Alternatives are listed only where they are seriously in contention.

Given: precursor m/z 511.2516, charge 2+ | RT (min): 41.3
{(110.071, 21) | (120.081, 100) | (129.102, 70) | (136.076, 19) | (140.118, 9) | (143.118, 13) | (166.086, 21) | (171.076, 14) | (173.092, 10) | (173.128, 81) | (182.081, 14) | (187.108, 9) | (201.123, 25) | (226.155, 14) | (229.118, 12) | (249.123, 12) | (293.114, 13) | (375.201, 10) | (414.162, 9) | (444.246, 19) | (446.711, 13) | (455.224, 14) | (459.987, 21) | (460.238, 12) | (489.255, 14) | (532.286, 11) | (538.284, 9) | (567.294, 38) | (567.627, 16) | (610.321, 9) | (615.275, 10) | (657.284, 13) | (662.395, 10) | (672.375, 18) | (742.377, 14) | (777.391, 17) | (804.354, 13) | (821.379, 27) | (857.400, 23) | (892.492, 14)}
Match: SLKDPSNNF, firm, 99%
Mods: none | Theoretical neutral mass: 1020.4876 Da | Intensity explained: 39% | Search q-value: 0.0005 | Protein: CASP8 and FADD-like apoptosis regulator (CFLAR, O15519) | Protein's organism: Homo sapiens | Measured neutral mass: 1020.489 Da | Order not shown by the fragments: S1-L2, K3-D4, P5-N7
Fragment matches: 120.08 is immonium F, 166.09 is y1, 173.13 is a2, 201.12 is b2, 414.16 is DPSN internal, 444.25 is b4, 610.32 is b6-18, 742.38 is b7, 804.35 is y7-17, 821.38 is y7

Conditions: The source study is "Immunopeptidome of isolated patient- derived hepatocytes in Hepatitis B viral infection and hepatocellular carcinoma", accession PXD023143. The material is from Homo sapiens. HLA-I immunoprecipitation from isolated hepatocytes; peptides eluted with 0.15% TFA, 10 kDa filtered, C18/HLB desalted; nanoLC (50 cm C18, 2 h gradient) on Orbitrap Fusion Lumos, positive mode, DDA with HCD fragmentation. Prep note: protease digestion skipped. The mass spectrometer used was Orbitrap Fusion Lumos, with HCD as the fragmentation method.